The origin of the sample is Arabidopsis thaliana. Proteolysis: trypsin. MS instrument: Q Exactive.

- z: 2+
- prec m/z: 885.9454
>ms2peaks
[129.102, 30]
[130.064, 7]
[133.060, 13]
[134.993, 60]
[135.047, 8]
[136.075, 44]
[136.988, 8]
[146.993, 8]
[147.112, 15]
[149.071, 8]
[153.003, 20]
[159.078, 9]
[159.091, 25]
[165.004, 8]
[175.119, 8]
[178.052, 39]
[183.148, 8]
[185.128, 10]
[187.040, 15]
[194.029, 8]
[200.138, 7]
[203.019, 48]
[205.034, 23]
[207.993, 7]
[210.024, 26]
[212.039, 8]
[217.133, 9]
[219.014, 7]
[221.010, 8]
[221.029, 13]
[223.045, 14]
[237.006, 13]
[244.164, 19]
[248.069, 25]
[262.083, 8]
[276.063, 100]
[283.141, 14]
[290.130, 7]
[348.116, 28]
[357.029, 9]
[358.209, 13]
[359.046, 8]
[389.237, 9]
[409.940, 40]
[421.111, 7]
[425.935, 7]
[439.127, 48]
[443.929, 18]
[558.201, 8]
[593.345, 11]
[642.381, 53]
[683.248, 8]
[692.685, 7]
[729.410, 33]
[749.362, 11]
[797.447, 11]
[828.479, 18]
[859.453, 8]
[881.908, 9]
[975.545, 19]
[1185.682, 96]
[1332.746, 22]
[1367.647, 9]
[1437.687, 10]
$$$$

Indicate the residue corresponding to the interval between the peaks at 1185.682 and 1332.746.
With a residue mass of 147.068, phenylalanine (F) matches the gap of 147.064.

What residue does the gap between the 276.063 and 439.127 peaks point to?
Observed 163.064, residue mass 163.063, matched to tyrosine (Y).

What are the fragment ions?
| m/z | ion |
|---|---|
| 147.112 | y1 +K |
| 389.237 | y3 +LE |
| 642.381 | y6 +PGV |
| 729.410 | y7 +S |
| 828.479 | y8 +V |
| 975.545 | y9 +F |
| 1185.682 | y11 +PL |
| 593.345 | y11^2+ |
| 1332.746 | y12 +F |
| 276.063 | b2 +N(+0.98)C(+57.02) |
| 439.127 | b3 +Y |
| 683.248 | b5 +FP |
| 129.102 | y1-H2O |
| 421.111 | b3-H2O |
| 248.069 | a2 |
| 358.209 | internal FPL |
| 136.075 | imm(Y) |

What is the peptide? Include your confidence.
  N(+0.98)C(+57.02)YFPLFVSPGVLEK: high

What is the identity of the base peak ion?
At m/z 276.063 the ion is b2, which denotes the first 2 residues (NC), charge 1+.

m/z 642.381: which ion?
m/z 642.381 is assigned as y6, that is, the last 6 residues (PGVLEK), charge 1+.

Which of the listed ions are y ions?
y1, y3, y6, y7, y8, y9, y11 and y12.

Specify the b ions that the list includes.
b2, b3 and b5.